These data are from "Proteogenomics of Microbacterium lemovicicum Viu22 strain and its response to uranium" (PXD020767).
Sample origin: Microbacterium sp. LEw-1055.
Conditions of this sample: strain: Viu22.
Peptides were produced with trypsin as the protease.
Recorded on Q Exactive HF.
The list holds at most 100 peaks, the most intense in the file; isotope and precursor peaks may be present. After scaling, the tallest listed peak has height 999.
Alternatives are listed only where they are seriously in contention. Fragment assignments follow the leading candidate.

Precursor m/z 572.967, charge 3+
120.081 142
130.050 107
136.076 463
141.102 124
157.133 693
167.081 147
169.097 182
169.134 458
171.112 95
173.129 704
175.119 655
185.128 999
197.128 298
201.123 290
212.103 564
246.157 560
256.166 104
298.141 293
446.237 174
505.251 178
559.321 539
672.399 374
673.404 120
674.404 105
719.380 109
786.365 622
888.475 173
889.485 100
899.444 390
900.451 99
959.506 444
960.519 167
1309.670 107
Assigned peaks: 175.119 [y1 +R]; 505.251 [y4 +AMQ]; 786.365 [y7 +GSH]; 899.444 [y8 +L]; 1309.670 [y12]; 197.128 [b2 +VP]; 169.134 [a2]; 298.141 [internal-PAE]; 900.451 [y8 M+1]
Peptide call: VPPNPAELLGSHAMQR (90%)
Elemental formula: C74H121N23O22S | Theoretical neutral mass: 1715.8777 Da | Intensity explained: 29% | Cleavages seen: 6 of 15 | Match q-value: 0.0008 | Neutral mass: 1715.879 Da | Residues whose order the peaks leave open: V1-P2, P3-N4, P5-L8, G10-H12, A13-Q15
Looks chimeric with: LAASEILAEAR (2+, m/z 572.32): 185.128 [b2]; 246.157 [y2]; 256.166 [b3]; 446.237 [y4]; 559.321 [y5]; 672.399 [y6]; 888.475 [y8]; 959.506 [y9]